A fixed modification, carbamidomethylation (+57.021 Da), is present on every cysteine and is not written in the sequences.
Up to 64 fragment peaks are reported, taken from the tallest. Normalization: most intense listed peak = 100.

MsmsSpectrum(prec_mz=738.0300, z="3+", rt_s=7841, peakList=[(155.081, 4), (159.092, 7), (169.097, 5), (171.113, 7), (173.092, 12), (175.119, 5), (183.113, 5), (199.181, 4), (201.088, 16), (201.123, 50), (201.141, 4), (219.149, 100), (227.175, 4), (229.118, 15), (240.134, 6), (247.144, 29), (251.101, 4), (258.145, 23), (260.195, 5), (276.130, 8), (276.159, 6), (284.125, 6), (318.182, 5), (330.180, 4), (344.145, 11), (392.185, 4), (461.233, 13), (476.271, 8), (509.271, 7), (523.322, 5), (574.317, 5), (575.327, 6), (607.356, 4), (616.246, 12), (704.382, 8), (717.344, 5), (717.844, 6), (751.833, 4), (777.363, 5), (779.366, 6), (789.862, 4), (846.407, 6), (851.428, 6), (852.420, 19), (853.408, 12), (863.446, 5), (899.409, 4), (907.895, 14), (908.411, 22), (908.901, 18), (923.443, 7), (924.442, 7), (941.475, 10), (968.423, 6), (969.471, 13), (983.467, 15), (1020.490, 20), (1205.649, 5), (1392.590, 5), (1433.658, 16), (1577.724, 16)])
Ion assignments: 276.159 (y2 +EK), 476.271 (y4 +TV), 1020.490 (y8), 1433.658 (y12), 717.344 (y12^2), 1577.724 (y14 +GS), 983.467 (y18^2), 247.144 (b2 +FV), 318.182 (b3 +A), 258.145 (y2-H2O), 219.149 (a2), 717.844 (y12^2 M+1)
Possible peptides:
1. FVAGFIGSPAMNFFEVTVEK, carrying a sodium ion in place of a proton (+21.982 Da) at an undetermined site, low, 40%
Observed mass: 2211.068 Da

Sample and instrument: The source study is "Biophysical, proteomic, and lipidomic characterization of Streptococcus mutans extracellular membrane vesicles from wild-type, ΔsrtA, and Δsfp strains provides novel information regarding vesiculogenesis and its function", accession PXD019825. Sample: Streptococcus mutans serotype C. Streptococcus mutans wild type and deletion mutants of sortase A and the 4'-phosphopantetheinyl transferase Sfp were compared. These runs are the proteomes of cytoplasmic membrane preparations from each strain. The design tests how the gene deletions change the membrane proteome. Sample conditions: material: cytoplasmic membrane; medium: Terleckyj defined medium; genotype: sfp deletion. Cleaved with trypsin. MS/MS acquired on Q Exactive HF.